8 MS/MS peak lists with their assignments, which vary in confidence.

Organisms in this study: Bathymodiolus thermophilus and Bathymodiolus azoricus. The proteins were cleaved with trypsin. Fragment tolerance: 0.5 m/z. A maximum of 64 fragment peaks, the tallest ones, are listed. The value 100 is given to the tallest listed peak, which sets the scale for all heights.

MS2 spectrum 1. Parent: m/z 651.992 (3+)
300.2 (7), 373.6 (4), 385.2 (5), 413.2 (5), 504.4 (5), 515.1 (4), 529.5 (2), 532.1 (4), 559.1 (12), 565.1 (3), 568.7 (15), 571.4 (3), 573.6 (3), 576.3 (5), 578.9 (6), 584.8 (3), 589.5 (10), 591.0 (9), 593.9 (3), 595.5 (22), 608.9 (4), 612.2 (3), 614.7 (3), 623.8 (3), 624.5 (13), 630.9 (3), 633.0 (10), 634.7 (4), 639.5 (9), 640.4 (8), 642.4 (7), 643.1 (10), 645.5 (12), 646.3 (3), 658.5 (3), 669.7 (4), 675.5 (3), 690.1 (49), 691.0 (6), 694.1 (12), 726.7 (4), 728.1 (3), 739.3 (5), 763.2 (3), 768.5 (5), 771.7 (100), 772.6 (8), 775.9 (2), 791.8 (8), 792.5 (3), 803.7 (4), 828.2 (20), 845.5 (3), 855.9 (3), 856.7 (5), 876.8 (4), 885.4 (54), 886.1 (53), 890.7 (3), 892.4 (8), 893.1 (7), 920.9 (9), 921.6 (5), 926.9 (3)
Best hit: unknown
Observed mass: 1952.954 Da

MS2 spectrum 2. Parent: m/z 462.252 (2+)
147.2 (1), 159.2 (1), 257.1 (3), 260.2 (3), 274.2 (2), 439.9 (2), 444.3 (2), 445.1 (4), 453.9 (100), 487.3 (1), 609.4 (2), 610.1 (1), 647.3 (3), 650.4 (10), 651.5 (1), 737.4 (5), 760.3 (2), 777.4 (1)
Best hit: WSYNIIK
Posterior probability: 95%
Modified residues: none; Intensity explained: 22%; Observed mass: 922.489 Da; Order not shown by the fragments: Y3-I5
Labelled peaks:
650.4 → y5
737.4 → y6
260.2 → y2
257.1 → b2-NH3
647.3 → b5-NH3
274.2 → b2
760.3 → b6-NH3
651.5 → y5 iso1
777.4 → b6
147.2 → y1

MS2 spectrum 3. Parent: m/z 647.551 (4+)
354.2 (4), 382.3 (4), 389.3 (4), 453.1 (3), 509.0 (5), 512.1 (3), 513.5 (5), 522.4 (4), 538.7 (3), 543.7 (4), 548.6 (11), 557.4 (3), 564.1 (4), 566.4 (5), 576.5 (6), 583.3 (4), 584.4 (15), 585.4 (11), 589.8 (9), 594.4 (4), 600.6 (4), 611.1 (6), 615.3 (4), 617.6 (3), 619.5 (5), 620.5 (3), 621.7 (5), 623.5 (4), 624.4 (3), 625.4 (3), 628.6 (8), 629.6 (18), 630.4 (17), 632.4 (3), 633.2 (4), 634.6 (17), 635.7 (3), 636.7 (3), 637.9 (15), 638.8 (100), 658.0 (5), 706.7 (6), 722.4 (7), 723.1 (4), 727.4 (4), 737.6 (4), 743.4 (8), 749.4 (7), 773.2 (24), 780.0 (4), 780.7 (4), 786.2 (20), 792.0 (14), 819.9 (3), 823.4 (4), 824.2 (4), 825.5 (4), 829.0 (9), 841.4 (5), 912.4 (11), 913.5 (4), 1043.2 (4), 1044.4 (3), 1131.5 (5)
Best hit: LTQQDKNNTTEYYVYDHQGNR
Posterior probability: 85%
Modified residues: none; Intensity explained: 7%; Observed mass: 2586.175 Da; Order not shown by the fragments: L1-N8, E11-R21
Labelled peaks:
773.2 → y12^2+
722.4 → y11^2+
823.4 → y13^2+

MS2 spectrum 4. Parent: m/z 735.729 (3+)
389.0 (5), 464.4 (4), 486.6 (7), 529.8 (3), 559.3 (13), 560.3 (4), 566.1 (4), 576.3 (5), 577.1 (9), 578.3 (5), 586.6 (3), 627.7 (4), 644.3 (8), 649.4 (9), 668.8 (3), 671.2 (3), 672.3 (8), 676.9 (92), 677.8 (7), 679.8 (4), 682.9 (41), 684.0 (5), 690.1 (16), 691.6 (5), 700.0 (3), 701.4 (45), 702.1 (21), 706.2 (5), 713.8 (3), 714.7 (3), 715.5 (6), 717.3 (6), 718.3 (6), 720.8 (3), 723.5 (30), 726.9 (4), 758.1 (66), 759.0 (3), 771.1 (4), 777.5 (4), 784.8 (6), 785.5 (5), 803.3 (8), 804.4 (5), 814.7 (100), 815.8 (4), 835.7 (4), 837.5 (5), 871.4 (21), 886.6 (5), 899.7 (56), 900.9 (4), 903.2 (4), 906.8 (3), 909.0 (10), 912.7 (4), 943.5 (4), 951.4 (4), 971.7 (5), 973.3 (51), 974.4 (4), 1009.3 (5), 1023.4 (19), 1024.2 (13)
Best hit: no confident match
Observed mass: 2204.165 Da

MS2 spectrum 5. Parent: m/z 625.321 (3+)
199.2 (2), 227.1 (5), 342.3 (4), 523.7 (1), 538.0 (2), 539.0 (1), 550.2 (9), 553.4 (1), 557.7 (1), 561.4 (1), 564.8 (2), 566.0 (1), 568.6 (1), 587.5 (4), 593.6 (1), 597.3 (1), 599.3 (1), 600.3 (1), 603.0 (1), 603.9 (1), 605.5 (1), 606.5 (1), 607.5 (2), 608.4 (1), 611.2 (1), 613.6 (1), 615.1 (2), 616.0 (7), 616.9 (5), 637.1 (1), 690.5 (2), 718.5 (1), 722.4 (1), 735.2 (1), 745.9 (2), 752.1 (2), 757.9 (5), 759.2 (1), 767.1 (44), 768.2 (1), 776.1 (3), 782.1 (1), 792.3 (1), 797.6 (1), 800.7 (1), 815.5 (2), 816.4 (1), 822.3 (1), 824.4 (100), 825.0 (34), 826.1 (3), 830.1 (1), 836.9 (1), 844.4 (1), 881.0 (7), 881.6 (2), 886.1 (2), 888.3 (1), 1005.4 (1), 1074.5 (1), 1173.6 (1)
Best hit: unknown
Observed mass: 1872.941 Da

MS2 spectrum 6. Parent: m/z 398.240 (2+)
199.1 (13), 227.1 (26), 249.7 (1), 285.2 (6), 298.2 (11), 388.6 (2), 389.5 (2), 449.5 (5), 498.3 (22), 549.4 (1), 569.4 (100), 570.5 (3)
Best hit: IIAPPER
Posterior probability: 70%
Observed mass: 794.465 Da
Labelled peaks:
569.4 → y5
227.1 → b2
498.3 → y4
199.1 → a2
298.2 → b3
285.2 → y5^2+
570.5 → y5 iso1

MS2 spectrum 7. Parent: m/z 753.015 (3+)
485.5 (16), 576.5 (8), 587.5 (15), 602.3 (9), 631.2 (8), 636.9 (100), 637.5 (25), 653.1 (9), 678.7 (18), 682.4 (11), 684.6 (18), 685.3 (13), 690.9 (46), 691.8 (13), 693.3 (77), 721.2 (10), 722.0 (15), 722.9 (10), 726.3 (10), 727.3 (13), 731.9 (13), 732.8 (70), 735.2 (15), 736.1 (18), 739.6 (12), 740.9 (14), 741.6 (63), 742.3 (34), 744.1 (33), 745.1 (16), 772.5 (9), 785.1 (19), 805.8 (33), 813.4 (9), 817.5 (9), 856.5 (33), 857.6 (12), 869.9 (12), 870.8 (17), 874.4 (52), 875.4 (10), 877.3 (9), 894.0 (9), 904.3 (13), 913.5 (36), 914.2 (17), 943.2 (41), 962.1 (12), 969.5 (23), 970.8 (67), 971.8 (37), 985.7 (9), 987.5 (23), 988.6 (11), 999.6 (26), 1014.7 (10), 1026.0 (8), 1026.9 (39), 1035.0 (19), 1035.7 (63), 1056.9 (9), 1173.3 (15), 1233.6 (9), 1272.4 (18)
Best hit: unassigned
Observed mass: 2256.023 Da

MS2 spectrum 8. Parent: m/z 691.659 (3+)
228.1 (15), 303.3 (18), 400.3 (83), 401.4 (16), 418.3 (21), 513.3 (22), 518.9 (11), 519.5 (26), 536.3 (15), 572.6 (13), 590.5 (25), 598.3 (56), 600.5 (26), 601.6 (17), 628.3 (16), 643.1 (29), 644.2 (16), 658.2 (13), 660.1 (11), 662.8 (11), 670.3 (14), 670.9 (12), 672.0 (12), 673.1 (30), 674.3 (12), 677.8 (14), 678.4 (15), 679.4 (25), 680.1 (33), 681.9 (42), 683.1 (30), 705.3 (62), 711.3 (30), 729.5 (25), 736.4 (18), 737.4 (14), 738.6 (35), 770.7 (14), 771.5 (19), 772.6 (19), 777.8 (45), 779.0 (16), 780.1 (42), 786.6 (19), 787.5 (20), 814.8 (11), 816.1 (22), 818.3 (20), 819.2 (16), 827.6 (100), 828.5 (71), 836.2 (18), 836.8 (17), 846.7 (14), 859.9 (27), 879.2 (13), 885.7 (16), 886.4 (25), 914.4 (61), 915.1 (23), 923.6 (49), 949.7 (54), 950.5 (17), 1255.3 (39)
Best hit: no reliable match
Observed mass: 2071.955 Da